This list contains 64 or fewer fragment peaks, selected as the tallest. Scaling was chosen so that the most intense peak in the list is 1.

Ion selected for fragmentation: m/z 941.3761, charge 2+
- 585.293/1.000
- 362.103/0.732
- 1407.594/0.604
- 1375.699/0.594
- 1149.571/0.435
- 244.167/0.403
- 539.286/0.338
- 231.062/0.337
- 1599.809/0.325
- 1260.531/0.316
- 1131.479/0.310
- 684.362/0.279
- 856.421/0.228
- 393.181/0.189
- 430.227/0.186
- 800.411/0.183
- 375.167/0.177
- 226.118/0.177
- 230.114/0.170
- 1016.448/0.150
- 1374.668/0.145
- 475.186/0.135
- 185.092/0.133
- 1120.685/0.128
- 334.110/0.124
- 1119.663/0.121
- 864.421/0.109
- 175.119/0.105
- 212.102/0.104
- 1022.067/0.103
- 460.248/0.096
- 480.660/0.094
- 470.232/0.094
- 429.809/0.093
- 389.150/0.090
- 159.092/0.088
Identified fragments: y2+ +PK (244.167); y5+ +PS[Formyl]E (585.293); y6+ +V (684.362); y8+ +GD (856.421); y9+ +C[Carbamidomethyl] (1016.448); y10+ +D (1131.479); y11+ +E (1260.531); y12+ +F (1407.594); b2+ +DD (231.062); b3+ +M (362.103); b4+ +I (475.186); y4-H2O+ (470.232); a3+ (334.110)
Peptide: DDMIFEDC[Carbamidomethyl]GDVPS[Formyl]EPK (0.80)
Precursor neutral mass: 1880.738 Da

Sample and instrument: Organism of origin: Homo sapiens. Sample details: material: retinal pigment epithelium, organelle-enriched fraction; clinical group: early AMD (Minnesota Grading System stage 2). The protease used was trypsin. Acquired on Orbitrap Fusion Lumos.